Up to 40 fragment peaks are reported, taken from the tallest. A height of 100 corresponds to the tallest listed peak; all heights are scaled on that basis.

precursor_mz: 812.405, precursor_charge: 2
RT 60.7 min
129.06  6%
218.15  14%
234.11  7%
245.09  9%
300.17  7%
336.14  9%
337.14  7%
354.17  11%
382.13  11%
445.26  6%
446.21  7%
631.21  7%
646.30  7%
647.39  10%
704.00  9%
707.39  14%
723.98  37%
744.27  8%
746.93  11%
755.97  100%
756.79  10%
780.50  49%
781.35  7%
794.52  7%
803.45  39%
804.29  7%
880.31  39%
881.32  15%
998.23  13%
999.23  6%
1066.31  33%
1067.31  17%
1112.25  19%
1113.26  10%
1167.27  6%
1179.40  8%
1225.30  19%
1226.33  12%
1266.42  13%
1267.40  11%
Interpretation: IPM[Oxidation]SLGEPHAELDAK
Confidence: 99%
Modified residues: oxidation on M3 | Formula: C70H114N18O24S | Bond coverage: 9 of 14 | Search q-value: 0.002 | Measured neutral mass: 1622.795 Da | Residues whose order the peaks leave open: G6-E7, P8-H9, A10-E11, L12-D13, A14-K15
Annotation:
129.06,y1-H2O
218.15,y2
445.26,b4
446.21,y4
646.30,y6
704.00,b13++
707.39,y13++
744.27,b7
746.93,y14-H2O++
755.97,y14++
803.45,precursor-H2O++
880.31,y8
881.32,y8 isotope
1066.31,y10
1067.31,y10 isotope
1179.40,y11
1266.42,y12
1267.40,y12 isotope

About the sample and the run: The sample comes from Homo sapiens. Sample details: strain: HEK293T; material: cells; extract: anti-FLAG affinity purification. Digestion of the proteins employed trypsin. The peptides were measured on Orbitrap Fusion. Fragments were measured at unit resolution, so match them within 0.5 m/z.